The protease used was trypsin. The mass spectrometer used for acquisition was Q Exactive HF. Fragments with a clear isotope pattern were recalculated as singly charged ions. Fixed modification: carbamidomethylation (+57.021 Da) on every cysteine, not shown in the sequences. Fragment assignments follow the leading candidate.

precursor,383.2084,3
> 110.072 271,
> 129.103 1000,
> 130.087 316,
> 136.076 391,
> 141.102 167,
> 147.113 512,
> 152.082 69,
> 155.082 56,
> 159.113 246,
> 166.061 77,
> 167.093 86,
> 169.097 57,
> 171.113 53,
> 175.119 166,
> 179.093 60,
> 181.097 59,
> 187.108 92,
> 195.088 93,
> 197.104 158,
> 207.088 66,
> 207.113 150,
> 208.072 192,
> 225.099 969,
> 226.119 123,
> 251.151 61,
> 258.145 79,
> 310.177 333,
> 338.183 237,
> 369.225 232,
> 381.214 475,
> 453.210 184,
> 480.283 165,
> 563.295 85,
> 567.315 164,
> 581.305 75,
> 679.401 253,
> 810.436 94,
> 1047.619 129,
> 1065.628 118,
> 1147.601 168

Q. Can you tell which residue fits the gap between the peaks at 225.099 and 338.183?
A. gap=113.084; residue=leucine or isoleucine (L/I); residue mass=113.084

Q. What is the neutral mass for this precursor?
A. Evaluating 3 × (m/z − 1.00728) gives 1146.603 Da.

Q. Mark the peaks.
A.
| m/z | ion |
|---|---|
| 110.072 | immonium H |
| 129.103 | y1-18 |
| 130.087 | y1-17 |
| 136.076 | immonium Y |
| 147.113 | y1 |
| 159.113 | internal-SV-28 |
| 169.097 | internal-SV-18 |
| 171.113 | internal-VA |
| 187.108 | internal-SV |
| 197.104 | a2 |
| 207.088 | b2-18 |
| 225.099 | b2 |
| 251.151 | internal-HI |
| 258.145 | internal-SVA |
| 310.177 | y2 |
| 338.183 | b3 |
| 381.214 | y3 |
| 453.210 | b4 |
| 480.283 | y4 |
| 563.295 | b5-18 |
| 567.315 | y5 |
| 581.305 | b5 |
| 810.436 | y7 |

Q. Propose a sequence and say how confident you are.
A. {"SHIDKSVAYK": "99%"}